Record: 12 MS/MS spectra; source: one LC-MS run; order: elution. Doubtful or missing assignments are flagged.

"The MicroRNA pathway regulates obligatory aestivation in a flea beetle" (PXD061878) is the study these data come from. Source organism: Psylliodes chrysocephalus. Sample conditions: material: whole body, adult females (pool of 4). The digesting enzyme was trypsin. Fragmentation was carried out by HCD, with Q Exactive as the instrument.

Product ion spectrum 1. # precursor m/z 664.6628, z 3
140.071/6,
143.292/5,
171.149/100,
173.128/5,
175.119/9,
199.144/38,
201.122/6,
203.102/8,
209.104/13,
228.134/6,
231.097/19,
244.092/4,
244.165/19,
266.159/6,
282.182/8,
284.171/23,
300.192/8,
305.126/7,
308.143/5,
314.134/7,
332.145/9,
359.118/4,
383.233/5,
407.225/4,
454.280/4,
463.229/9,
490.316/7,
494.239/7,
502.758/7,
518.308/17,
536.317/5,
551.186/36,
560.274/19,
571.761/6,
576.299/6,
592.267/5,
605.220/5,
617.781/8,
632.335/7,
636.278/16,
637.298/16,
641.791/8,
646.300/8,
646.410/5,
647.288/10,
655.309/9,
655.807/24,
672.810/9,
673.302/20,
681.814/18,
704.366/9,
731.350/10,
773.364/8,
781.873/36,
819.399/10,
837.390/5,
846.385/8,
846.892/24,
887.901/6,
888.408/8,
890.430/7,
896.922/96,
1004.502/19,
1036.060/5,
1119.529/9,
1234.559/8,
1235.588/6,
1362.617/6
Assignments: y_1 at 175.119, y_4 at 463.229, y_5 at 576.299, y_6 at 704.366, y_7 at 819.399, y_9 at 1004.502, y_9 2+ at 502.758, y_10 at 1119.529, y_10 2+ at 560.274, y_11 at 1234.559, y_11 2+ at 617.781, y_12 at 1362.617, y_12 2+ at 681.814, y_13 2+ at 731.350, y_14 2+ at 781.873, y_15 2+ at 846.385, y_16 2+ at 896.922, b_2 at 199.144, b_3 at 300.192, y_9-NH3 2+ at 494.239, y_12-H2O 2+ at 672.810, y_12-NH3 2+ at 673.302, y_14-NH3 2+ at 773.364, y_15-H2O 2+ at 837.390, y_16-H2O 2+ at 887.901, y_16-NH3 2+ at 888.408, b_3-H2O at 282.182, a_2 at 171.149, internal-VT-CO at 173.128, internal-VT at 201.122, internal-TE-CO at 203.102, internal-VQ at 228.134, internal-TE at 231.097, internal-QD at 244.092, internal-TET-H2O at 314.134, internal-TET at 332.145, internal-QDN[+0.9840] at 359.118, y_15 2+ M+1 at 846.892
Possible identities:
1) VVTETVQDN[+0.9840]GKDQLSNSR with an M+1 precursor: 80%
2) something unlisted: 20%

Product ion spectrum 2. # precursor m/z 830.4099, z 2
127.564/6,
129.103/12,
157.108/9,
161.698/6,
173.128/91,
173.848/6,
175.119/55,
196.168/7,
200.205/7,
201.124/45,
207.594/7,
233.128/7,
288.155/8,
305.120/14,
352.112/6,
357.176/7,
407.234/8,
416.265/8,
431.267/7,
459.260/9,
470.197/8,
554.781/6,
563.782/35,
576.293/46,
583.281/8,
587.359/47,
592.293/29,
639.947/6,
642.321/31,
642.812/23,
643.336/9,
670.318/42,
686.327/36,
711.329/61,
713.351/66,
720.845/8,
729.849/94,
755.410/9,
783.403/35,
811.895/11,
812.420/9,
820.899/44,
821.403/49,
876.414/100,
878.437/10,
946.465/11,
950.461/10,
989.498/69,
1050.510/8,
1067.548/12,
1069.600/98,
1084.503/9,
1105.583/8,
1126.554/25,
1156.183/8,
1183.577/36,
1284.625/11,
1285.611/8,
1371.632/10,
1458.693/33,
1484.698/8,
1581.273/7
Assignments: y_1 at 175.119, y_3 at 416.265, y_4 at 576.293, y_5 at 713.351, y_6 at 876.414, y_7 at 989.498, y_8 at 1126.554, y_8 2+ at 563.782, y_9 at 1183.577, y_9 2+ at 592.293, y_10 at 1284.625, y_10 2+ at 642.812, y_11 2+ at 686.327, y_12 at 1458.693, y_12 2+ at 729.849, b_2 at 201.124, b_3 at 288.155, b_7 at 670.318, b_8 at 783.403, b_9 at 946.465, b_13 at 1484.698, y_1-H2O at 157.108, y_12-H2O 2+ at 720.845, b_4-H2O at 357.176, a_2 at 173.128, a_7 at 642.321, a_8 at 755.410, precursor-H2O 2+ at 820.899, precursor-H2O 2+ M+1 at 821.403
Possible identities:
1) SISSTGHLYHC[+57.0215]QIR with an M+1 precursor: 99%
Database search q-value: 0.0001

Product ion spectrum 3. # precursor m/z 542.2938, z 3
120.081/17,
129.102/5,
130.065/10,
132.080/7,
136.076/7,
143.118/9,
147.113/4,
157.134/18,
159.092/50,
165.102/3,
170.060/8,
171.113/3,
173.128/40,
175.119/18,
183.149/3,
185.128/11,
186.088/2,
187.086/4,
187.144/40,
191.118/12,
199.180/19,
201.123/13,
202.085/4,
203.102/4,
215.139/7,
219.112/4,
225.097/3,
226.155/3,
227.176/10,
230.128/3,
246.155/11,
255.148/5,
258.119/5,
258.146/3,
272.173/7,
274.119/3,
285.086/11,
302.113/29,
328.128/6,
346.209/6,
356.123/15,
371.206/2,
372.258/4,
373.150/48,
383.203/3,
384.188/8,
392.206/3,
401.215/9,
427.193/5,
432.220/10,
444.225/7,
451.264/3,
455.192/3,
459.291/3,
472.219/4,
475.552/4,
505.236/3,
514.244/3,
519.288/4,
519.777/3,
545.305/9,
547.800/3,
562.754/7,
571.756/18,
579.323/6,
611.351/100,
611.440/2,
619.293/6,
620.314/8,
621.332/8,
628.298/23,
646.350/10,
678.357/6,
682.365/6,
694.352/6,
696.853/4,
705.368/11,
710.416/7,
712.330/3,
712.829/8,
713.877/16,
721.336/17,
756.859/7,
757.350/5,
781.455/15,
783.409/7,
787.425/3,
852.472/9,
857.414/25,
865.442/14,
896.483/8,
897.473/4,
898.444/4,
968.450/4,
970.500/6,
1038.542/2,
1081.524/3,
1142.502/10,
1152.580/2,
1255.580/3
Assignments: y_1 at 175.119, y_4 at 545.305, y_5 at 682.365, y_7 at 852.472, y_8 at 1038.542, y_8 2+ at 519.777, y_9 at 1152.580, y_10 2+ at 620.314, y_12 2+ at 705.368, b_2 at 215.139, y_12-NH3 2+ at 696.853, a_2 at 187.144, immonium W at 159.092
Possible identities:
1) TIGISNWGIHQIER with an M+1 precursor: 85%
2) something unlisted: 15%
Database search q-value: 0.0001

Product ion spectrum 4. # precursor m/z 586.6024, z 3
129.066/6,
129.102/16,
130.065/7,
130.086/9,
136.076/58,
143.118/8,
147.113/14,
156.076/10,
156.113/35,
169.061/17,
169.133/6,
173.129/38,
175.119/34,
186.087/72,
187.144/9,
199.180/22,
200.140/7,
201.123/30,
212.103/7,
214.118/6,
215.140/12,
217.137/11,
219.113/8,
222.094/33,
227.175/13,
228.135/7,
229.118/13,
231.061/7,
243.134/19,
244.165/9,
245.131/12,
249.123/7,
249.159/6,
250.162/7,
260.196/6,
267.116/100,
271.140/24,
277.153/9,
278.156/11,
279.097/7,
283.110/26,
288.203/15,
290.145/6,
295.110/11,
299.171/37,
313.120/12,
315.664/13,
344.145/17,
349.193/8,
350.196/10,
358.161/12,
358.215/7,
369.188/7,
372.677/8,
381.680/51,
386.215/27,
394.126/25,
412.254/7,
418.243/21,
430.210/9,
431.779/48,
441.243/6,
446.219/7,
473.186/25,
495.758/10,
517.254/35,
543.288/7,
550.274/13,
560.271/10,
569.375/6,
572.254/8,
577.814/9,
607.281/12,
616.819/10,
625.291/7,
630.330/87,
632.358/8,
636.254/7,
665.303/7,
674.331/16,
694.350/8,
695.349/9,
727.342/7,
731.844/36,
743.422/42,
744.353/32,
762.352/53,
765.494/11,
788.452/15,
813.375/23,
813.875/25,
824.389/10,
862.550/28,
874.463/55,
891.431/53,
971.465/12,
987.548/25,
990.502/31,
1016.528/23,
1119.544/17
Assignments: y_1 at 175.119, y_2 at 290.145, y_3 at 418.243, y_5 2+ at 315.664, y_7 at 891.431, y_7 2+ at 446.219, y_8 at 990.502, y_8 2+ at 495.758, y_9 at 1119.544, y_9 2+ at 560.271, y_10 2+ at 616.819, y_11 2+ at 674.331, y_12 2+ at 731.844, y_13 2+ at 813.375, b_2 at 295.110, y_6-NH3 at 727.342, a_2 at 267.116, internal-DDL at 344.145, internal-DLE at 358.161, internal-YDD at 394.126, internal-DDLE at 473.186, immonium Y at 136.076, y_13 2+ M+1 at 813.875
Possible identities:
1) MYDDLEVFNPDKDR with an M+1 precursor: 99%
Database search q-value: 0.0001

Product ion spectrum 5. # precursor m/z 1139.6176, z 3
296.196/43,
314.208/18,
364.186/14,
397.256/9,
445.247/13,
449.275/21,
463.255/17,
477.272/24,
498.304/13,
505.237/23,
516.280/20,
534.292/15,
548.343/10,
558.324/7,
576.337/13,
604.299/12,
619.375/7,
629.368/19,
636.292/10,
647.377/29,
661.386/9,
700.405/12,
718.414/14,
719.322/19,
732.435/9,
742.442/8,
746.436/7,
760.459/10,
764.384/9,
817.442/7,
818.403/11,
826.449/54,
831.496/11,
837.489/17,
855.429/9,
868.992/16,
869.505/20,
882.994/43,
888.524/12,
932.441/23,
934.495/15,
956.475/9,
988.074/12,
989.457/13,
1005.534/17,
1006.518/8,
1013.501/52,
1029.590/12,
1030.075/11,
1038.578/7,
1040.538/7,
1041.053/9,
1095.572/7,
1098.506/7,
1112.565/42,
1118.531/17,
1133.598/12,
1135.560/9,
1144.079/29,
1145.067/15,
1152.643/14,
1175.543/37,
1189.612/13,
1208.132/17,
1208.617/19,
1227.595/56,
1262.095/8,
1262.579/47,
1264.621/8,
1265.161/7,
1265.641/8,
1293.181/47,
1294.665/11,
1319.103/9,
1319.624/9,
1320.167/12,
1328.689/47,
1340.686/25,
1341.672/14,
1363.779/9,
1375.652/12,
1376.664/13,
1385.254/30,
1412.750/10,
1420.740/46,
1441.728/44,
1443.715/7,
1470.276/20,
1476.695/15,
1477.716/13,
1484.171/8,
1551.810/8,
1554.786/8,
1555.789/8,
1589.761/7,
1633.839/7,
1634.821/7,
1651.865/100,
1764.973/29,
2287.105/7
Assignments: y_3 at 397.256, y_4 at 498.304, y_7 at 855.429, y_8 at 956.475, y_9 at 1013.501, y_10 at 1112.565, y_11 at 1227.595, y_12 at 1340.686, y_13 at 1441.728, y_14 at 1554.786, y_15 at 1651.865, y_19 2+ at 1095.572, y_20 at 2287.105, y_20 2+ at 1144.079, y_21 2+ at 1208.132, y_23 2+ at 1293.181, y_24 2+ at 1328.689, y_25 2+ at 1385.254, y_26 2+ at 1420.740, y_27 2+ at 1470.276, y_28 2+ at 1551.810, b_3 at 314.208, b_4 at 477.272, b_5 at 576.337, b_6 at 647.377, b_7 at 760.459, b_8 at 831.496, b_9 at 888.524, b_14 2+ at 746.436, b_15 2+ at 826.449, b_16 at 1764.973, b_16 2+ at 882.994, b_18 2+ at 988.074, b_19 2+ at 1038.578, b_21 2+ at 1152.643, y_15-H2O at 1633.839, y_15-NH3 at 1634.821, y_20-NH3 2+ at 1135.560, y_24-NH3 2+ at 1320.167, b_3-H2O at 296.196, b_5-H2O at 558.324, b_6-H2O at 629.368, b_7-H2O at 742.442, b_15-H2O 2+ at 817.442, b_19-H2O 2+ at 1029.590, b_19-NH3 2+ at 1030.075, a_4 at 449.275, a_5 at 548.343, precursor-NH3 3+ at 1133.598, internal-SLY at 364.186, internal-SLYV at 463.255, internal-PHQC[+57.0215]L at 636.292, y_14 M+1 at 1555.789
Possible identities:
1) LSLYVALAGIKPHQC[+57.0215]LPITIDVGTNNETHLK with an M+1 precursor: 99%
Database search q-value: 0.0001

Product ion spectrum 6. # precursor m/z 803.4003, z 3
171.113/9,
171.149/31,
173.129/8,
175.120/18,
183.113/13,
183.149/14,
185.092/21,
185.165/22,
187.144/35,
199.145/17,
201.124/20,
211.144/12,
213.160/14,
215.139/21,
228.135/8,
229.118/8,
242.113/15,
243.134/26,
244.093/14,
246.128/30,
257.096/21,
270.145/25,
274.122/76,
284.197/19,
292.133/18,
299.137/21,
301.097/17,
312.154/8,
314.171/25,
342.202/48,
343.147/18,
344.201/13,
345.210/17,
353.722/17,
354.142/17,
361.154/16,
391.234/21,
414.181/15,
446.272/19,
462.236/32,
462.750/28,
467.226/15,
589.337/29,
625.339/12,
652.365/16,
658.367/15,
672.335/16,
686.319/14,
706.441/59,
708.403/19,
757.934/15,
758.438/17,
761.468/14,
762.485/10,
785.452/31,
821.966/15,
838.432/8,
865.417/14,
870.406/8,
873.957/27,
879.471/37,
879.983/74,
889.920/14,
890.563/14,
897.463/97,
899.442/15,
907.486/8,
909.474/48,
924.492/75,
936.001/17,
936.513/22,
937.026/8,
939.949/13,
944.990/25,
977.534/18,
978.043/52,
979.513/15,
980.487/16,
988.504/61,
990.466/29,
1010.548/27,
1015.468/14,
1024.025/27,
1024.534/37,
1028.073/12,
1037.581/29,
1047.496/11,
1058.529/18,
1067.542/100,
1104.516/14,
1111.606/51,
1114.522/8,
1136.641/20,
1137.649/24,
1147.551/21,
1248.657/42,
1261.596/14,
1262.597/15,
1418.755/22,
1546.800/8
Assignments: y_1 at 175.120, y_3 2+ at 243.134, y_7 at 897.463, y_8 at 1010.548, y_9 at 1111.606, y_10 at 1248.657, y_12 at 1418.755, y_13 at 1546.800, y_14 2+ at 838.432, y_15 2+ at 873.957, y_16 2+ at 909.474, y_17 2+ at 944.990, y_18 2+ at 988.504, y_19 2+ at 1024.025, y_20 2+ at 1067.542, y_21 2+ at 1147.551, b_2 at 274.122, b_3 at 361.154, y_17-H2O 2+ at 936.001, y_18-H2O 2+ at 979.513, y_20-H2O 2+ at 1058.529, b_3-H2O at 343.147, b_4-H2O at 414.181, a_2 at 246.128, y_19 2+ M+1 at 1024.534
Possible identities:
1) IC[+57.0215]SASAAAEQGLHTLPALMYFR with an M+1 precursor: 99%
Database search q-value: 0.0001

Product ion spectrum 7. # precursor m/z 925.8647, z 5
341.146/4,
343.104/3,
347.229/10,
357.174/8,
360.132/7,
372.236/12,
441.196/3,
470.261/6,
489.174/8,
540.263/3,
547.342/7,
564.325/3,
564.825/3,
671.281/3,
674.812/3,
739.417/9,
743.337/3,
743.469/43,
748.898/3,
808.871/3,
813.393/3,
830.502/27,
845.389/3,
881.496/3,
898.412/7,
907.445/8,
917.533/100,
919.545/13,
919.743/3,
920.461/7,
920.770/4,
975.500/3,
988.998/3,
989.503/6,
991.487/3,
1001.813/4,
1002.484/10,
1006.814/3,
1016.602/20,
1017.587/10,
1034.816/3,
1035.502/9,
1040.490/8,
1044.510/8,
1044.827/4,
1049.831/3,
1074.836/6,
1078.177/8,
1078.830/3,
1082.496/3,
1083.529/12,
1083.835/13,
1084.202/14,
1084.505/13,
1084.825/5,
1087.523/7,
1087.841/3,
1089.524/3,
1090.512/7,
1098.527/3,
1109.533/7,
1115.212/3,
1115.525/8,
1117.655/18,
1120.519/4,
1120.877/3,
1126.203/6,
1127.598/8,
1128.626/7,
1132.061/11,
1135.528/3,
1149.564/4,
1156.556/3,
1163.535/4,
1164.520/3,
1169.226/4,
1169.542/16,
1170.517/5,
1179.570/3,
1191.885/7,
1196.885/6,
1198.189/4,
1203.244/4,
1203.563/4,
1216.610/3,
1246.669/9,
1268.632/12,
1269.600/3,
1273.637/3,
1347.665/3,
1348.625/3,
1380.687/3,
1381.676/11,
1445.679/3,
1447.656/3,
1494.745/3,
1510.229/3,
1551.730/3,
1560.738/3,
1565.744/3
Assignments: y_3 at 347.229, y_5 at 547.342, y_7 at 743.469, y_7 2+ at 372.236, y_8 at 830.502, y_9 at 917.533, y_10 at 1016.602, y_11 at 1117.655, y_12 at 1246.669, y_33 3+ at 1273.637, b_3 at 360.132, b_4 at 489.174, b_25 3+ at 1002.484, b_26 3+ at 1040.490, b_27 3+ at 1083.529, b_28 3+ at 1126.203, b_29 3+ at 1169.226, b_3-NH3 at 343.104, b_6-H2O at 671.281, b_26-NH3 2+ at 1551.730
Possible identities:
1) NMNESIDFLNNEVDKYHDVRPIIFTNEQETVSSPVTVSIK with an M+3 precursor: 65%
2) NMNESIDFLNN[+0.9840]EVDKYHDVRPIIFTNEQETVSSPVTVSIK with an M+2 precursor: 10%
3) NMNESIDFLN[+0.9840]NEVDKYHDVRPIIFTNEQETVSSPVTVSIK with an M+2 precursor: 10%
4) NMNESIDFLNNEVDKYHDVRPIIFTN[+0.9840]EQETVSSPVTVSIK with an M+2 precursor: 5%

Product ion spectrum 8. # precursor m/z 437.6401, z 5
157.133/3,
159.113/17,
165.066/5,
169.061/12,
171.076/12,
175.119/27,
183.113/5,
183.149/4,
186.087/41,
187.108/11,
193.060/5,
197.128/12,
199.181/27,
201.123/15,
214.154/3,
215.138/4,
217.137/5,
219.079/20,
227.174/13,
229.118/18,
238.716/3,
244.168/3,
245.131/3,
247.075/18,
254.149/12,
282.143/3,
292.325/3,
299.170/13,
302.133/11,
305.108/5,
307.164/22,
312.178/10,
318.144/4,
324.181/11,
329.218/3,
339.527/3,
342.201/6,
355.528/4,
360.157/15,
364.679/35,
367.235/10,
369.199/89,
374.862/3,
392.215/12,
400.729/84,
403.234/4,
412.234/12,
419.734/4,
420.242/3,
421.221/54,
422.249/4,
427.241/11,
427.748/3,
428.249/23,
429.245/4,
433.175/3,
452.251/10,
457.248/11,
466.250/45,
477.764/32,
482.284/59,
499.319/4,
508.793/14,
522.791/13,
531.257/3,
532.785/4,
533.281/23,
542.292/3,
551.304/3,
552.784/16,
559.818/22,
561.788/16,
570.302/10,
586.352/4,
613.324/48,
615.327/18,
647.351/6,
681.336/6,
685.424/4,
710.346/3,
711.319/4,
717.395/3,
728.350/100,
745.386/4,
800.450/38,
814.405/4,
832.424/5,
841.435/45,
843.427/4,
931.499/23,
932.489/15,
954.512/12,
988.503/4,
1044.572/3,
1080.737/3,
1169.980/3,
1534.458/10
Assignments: y_1 at 175.119, y_2 at 312.178, y_3 at 369.199, y_4 at 482.284, y_5 at 613.324, y_5 2+ at 307.164, y_6 at 728.350, y_6 2+ at 364.679, y_7 at 841.435, y_7 2+ at 421.221, y_8 at 954.512, y_8 2+ at 477.764, y_10 2+ at 570.302, y_14 3+ at 533.281, b_4 at 499.319, b_5 at 586.352, b_6 at 685.424, b_7 at 800.450, b_7 2+ at 400.729, b_8 at 931.499, b_8 2+ at 466.250, b_9 at 1044.572, b_9 2+ at 522.791, b_10 2+ at 551.304, b_11 2+ at 615.327, y_6-H2O at 710.346, y_6-NH3 at 711.319, y_9-H2O 2+ at 532.785, y_10-NH3 2+ at 561.788, b_7-NH3 2+ at 392.215, b_8-H2O 2+ at 457.248, b_10-H2O 2+ at 542.292, internal-SV-CO at 159.113, internal-IS-H2O at 183.113, internal-GQ at 186.087, internal-SV at 187.108, internal-IL-CO at 199.181, internal-IS at 201.123, internal-MI-CO at 217.137, internal-DM-CO at 219.079, internal-IL at 227.174, internal-LD at 229.118, internal-MI at 245.131, internal-DM at 247.075, internal-IGQ at 299.170, internal-SVD at 302.133, internal-ILD at 342.201, internal-DMI at 360.157, internal-SVDM at 433.175
Possible identities:
1) KKEISVDMIGQILDMLGHR with an M+1 precursor: 99%
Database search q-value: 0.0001

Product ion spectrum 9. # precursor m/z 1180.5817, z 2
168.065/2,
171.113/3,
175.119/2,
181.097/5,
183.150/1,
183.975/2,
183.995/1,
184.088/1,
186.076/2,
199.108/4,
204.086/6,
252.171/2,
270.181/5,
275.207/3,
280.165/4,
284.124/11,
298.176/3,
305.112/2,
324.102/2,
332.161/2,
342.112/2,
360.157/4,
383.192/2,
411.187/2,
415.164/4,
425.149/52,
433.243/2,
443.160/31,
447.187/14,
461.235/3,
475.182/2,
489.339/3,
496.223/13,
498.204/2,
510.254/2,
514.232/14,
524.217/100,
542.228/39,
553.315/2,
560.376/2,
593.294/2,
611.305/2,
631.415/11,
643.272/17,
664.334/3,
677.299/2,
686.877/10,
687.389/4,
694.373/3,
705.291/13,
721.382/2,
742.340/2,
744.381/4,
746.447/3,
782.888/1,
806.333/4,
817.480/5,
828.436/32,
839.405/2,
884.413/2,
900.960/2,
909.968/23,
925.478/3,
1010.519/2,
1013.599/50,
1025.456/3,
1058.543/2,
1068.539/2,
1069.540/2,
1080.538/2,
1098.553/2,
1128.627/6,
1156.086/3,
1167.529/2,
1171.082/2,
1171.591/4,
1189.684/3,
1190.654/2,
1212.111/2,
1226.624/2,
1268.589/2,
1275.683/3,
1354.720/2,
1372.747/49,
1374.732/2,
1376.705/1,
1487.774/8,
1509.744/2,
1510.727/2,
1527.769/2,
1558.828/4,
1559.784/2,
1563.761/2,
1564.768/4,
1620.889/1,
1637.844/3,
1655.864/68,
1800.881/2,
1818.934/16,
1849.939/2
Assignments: y_2 at 275.207, y_4 at 489.339, y_5 at 560.376, y_6 at 631.415, y_7 at 746.447, y_8 at 817.480, y_10 at 1013.599, y_11 at 1128.627, y_12 at 1275.683, y_13 at 1372.747, y_13 2+ at 686.877, y_14 at 1487.774, y_16 at 1655.864, y_16 2+ at 828.436, y_17 at 1818.934, y_17 2+ at 909.968, y_20 2+ at 1058.543, b_3 at 342.112, b_4 at 443.160, b_5 at 542.228, b_6 at 705.291, y_16-H2O at 1637.844, y_17-H2O 2+ at 900.960, b_3-H2O at 324.102, b_4-H2O at 425.149, b_5-H2O at 524.217, a_4 at 415.164, a_5 at 514.232, a_6 at 677.299, internal-VA at 171.113, internal-TP-H2O at 181.097, internal-TP at 199.108, internal-PTV-H2O at 280.165, internal-PAD at 284.124, internal-PTV at 298.176, internal-YPA at 332.161, internal-DPF at 360.157, internal-DPVA at 383.192, internal-YPAD at 447.187, internal-DPFD at 475.182, internal-PADPFD at 643.272
Possible identities:
1) C[+39.9949]TPTVYPADPFDPVADAATLKK: 75%
2) something unlisted: 25%

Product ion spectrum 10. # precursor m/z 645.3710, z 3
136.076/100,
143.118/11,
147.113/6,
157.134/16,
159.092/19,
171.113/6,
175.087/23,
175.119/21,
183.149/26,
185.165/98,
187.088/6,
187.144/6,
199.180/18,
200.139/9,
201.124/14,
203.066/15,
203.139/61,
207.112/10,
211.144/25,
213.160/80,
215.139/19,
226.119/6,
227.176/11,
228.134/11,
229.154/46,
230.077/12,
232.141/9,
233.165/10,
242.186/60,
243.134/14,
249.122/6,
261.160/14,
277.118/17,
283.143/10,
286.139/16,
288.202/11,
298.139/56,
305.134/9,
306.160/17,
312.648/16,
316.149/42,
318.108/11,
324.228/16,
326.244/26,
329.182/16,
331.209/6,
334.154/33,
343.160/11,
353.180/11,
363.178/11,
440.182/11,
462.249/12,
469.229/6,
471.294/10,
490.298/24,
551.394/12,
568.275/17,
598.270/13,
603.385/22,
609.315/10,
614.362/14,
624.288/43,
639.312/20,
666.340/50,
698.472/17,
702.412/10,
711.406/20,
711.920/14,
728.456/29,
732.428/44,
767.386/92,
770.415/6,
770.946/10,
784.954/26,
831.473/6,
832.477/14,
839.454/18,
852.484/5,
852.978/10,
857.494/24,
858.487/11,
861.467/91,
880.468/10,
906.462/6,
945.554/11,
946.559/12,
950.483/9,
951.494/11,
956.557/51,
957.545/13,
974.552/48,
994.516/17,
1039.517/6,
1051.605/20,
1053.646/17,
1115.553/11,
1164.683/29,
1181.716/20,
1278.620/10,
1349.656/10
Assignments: y_1 at 175.119, y_2 at 232.141, y_3 at 331.209, y_4 at 462.249, y_5 at 609.315, y_6 at 666.340, y_7 at 767.386, y_8 at 880.468, y_9 at 994.516, b_5 at 551.394, b_9 at 1053.646, b_2-NH3 at 211.144
Possible identities:
1) KVPIIFLQNITGFMVGR with an M+1 precursor: 75%
2) KVPIIFLQ[+0.9840]NITGFMVGR: 10%
3) something unlisted: 15%

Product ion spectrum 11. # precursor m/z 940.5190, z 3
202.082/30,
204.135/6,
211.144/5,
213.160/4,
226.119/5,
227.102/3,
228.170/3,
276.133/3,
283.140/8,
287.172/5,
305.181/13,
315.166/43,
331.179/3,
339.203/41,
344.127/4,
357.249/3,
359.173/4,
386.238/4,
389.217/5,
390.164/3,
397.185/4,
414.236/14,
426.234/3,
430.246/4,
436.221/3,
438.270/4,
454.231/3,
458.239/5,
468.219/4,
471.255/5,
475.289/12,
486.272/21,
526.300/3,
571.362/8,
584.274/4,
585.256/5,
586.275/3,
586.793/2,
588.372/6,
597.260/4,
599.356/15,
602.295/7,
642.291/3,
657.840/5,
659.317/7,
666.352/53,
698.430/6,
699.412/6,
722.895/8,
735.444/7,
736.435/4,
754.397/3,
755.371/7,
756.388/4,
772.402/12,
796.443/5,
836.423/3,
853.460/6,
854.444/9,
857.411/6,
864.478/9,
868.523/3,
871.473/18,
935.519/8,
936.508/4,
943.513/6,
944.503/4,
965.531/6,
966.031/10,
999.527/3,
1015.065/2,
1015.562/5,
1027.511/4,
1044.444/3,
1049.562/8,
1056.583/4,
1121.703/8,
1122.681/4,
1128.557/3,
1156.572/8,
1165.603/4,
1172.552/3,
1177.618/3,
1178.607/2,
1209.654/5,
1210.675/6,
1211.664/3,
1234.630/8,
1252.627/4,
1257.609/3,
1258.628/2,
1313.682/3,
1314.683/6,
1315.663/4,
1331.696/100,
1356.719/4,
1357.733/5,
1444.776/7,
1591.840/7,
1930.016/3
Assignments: y_2 at 204.135, y_3 at 305.181, y_5 at 475.289, y_6 at 588.372, y_7 at 735.444, y_8 at 864.478, y_9 at 935.519, y_10 at 1049.562, y_11 at 1177.618, y_12 at 1234.630, y_13 at 1331.696, y_13 2+ at 666.352, y_14 at 1444.776, y_14 2+ at 722.895, y_15 at 1591.840, b_2 at 202.082, b_3 at 315.166, b_4 at 414.236, b_5 at 471.255, b_6 at 602.295, b_7 at 659.317, b_8 at 772.402, b_9 at 871.473, y_13-H2O at 1313.682, y_13-NH3 at 1314.683, y_13-NH3 2+ at 657.840, y_26-NH3 2+ at 1356.719, b_5-NH3 at 454.231, b_7-NH3 at 642.291, b_8-H2O at 754.397, b_8-NH3 at 755.371, b_9-H2O at 853.460, b_9-NH3 at 854.444, a_3 at 287.172, a_4 at 386.238, internal-LP at 211.144, internal-LV at 213.160, internal-QF at 276.133, internal-PGQ at 283.140, internal-GMGI at 359.173, internal-LQF at 389.217, internal-PGQN at 397.185, internal-PGQNA at 468.219, internal-QFLP at 486.272, internal-PGQNAE at 597.260
Possible identities:
1) SNLVGMGIVP[+15.9949]LQFLPGQNAEFLGLTGK with an M+3 precursor: 90%

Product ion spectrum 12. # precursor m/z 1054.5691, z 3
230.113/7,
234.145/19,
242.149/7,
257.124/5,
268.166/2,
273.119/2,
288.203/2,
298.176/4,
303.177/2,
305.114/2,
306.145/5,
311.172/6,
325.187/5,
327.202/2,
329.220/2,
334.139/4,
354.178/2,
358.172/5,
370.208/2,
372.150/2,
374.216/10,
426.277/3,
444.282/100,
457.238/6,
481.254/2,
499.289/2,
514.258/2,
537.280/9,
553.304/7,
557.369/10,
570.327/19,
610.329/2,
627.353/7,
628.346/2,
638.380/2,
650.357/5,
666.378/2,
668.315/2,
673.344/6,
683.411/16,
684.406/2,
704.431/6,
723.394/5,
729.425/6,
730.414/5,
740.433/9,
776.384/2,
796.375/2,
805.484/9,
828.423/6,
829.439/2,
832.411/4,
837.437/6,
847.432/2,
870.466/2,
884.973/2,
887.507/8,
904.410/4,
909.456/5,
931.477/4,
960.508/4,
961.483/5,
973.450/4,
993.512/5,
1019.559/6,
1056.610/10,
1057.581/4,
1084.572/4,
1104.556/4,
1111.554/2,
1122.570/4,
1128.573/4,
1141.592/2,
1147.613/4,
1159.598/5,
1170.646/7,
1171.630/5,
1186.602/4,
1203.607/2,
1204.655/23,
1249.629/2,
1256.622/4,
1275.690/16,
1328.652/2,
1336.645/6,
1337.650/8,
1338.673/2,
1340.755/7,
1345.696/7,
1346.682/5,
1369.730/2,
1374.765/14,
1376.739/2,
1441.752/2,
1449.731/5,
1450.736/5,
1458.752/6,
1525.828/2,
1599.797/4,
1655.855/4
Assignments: y_2 at 234.145, y_4 at 444.282, y_5 at 557.369, y_6 at 704.431, y_7 at 805.484, y_9 at 1019.559, y_11 at 1204.655, y_12 at 1275.690, y_13 at 1374.765, b_6 at 570.327, b_7 at 683.411, b_8 at 740.433, b_9 at 887.507, b_12 at 1159.598, b_13 at 1345.696, b_14 at 1458.752, y_3-H2O at 329.220, y_4-H2O at 426.277, b_6-NH3 at 553.304, b_7-NH3 at 666.378, b_8-NH3 at 723.394, b_9-NH3 at 870.466, b_12-H2O at 1141.592, b_13-NH3 at 1328.652, b_14-NH3 at 1441.752, b_16-H2O at 1655.855, internal-LQ at 242.149, internal-AGQ at 257.124, internal-GTN at 273.119, internal-PIS at 298.176, internal-FGT at 306.145, internal-NVI at 327.202, internal-SGVN at 358.172, internal-GVNV at 370.208, internal-AGQD at 372.150
Possible identities:
1) ISGVNVIGFGTNWLQSIVAGQDVTFIPISK with an M+1 precursor: 95%
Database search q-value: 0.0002